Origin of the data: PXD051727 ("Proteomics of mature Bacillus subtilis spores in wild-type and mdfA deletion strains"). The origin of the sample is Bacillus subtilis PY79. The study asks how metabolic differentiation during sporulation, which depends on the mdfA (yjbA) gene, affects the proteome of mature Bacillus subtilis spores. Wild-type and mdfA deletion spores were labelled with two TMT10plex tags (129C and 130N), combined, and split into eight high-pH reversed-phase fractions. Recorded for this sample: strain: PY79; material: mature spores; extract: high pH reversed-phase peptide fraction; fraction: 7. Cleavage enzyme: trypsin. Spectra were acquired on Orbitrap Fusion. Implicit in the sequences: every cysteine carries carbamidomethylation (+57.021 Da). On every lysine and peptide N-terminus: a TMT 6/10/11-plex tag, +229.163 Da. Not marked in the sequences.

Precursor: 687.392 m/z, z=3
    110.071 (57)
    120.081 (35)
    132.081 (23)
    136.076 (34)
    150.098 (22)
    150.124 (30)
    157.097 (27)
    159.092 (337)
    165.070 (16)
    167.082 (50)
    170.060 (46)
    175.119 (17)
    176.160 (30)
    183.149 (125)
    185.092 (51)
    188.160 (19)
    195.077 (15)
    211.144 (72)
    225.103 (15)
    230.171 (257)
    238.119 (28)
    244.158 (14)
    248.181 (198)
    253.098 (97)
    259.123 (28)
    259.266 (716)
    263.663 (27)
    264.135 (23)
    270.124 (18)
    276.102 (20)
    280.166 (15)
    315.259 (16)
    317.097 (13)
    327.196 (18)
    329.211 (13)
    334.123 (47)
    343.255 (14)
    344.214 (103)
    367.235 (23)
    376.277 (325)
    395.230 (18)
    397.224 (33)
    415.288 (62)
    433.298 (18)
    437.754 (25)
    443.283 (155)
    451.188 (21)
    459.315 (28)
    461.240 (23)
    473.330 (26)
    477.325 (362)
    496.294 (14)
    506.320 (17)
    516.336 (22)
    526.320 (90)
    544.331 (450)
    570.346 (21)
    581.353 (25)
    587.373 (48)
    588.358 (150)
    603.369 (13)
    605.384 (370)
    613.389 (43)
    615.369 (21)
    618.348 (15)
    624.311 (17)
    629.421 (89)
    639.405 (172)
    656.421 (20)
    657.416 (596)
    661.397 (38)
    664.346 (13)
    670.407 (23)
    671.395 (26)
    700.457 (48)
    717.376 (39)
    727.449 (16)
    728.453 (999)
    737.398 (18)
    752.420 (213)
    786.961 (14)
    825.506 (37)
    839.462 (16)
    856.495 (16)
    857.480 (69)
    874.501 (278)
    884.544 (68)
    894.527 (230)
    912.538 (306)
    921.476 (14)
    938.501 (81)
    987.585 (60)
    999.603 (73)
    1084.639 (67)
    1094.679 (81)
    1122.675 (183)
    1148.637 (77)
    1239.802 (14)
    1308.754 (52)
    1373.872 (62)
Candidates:
1. NVTIAPSPLWM(+15.99)QTK, 99%
Modifications: oxidation on M11 | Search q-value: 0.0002 | Protein: Phenylalanine--tRNA ligase beta subunit (pheT, P17922) | Position in protein: 232-245 | Observed mass: 2059.154 Da | Stretches of unproven order: P8-L9
Assigned peaks:
| m/z | ion |
|---|---|
| 157.097 | internal PS-CO |
| 159.092 | Imm-W |
| 167.082 | internal PS-H2O |
| 183.149 | internal PL-CO |
| 185.092 | internal PS |
| 211.144 | internal PL |
| 230.171 | intact tag |
| 276.102 | internal M(+15.99)Q |
| 334.123 | internal WM(+15.99) |
| 344.214 | b1+ |
| 376.277 | y1+ |
| 395.230 | internal PSPL |
| 397.224 | internal PLW |
| 415.288 | a2+ |
| 443.283 | b2+ |
| 459.315 | y2-H2O+ |
| 461.240 | y5-NH3++ |
| 477.325 | y2+ |
| 516.336 | a3+ |
| 526.320 | b3-H2O+ |
| 544.331 | b3+ |
| 587.373 | y3-H2O+ |
| 588.358 | y3-NH3+ |
| 605.384 | y3+ |
| 629.421 | a4+ |
| 639.405 | b4-H2O+ |
| 657.416 | b4+ |
| 700.457 | a5+ |
| 728.453 | b5+ |
| 752.420 | y4+ |
| 825.506 | b6+ |
| 874.501 | y5-CH4SO+ |
| 884.544 | a7+ |
| 894.527 | b7-H2O+ |
| 912.538 | b7+ |
| 921.476 | y5-NH3+ |
| 938.501 | y5+ |
| 987.585 | y6-CH4SO+ |
| 1084.639 | y7-CH4SO+ |
| 1094.679 | a9+ |
| 1122.675 | b9+ |
| 1148.637 | y7+ |
| 1308.754 | b10+ |